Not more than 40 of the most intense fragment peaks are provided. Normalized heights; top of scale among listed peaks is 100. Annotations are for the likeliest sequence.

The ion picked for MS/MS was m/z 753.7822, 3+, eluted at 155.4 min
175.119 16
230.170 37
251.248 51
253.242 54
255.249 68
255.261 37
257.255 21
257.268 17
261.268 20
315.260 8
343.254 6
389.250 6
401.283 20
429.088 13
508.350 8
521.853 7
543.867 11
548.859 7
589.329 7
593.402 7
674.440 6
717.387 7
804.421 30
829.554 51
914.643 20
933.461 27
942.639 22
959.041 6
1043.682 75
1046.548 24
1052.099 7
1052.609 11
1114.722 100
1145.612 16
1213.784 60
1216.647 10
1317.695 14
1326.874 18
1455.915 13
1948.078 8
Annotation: 175.119: y1 +R; 389.250: y3 +TI; 589.329: y5 +AE; 717.387: y6 +Q; 804.421: y7 +S; 933.461: y8 +E; 1046.548: y9 +L; 1145.612: y10 +V; 1216.647: y11 +A; 1317.695: y12 +T; 959.041: y15++ +K[+229.1629]EI; 343.254: b1 +[+229.1629]-L; 829.554: b3 +K[+229.1629]E; 942.639: b4 +I; 1043.682: b5 +T; 1114.722: b6 +A; 1213.784: b7 +V; 1326.874: b8 +L; 1455.915: b9 +E; 548.859: b6-H2O++; 315.260: a1; 914.643: a4; 230.170: tag ion
Proposed sequence: [+229.1629]-LK[+229.1629]EITAVLESQAETIR (99%)
Formula: C94[13C]8H177N23[15N]2O31 | Calculated monoisotopic mass: 2258.3251 Da | Bonds covered: 12 of 15 | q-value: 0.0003

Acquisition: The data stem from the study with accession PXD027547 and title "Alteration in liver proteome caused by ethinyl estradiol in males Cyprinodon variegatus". The sample was sourced from Cyprinodon variegatus. The sample: run type: fraction series; material: liver; sex: male; TMT mix: 5 ethinyl estradiol 100 ng/L pools and 5 solvent control (DMSO) pools; time: 7 days exposure. Protein cleavage by trypsin. The data come from LTQ Orbitrap Elite.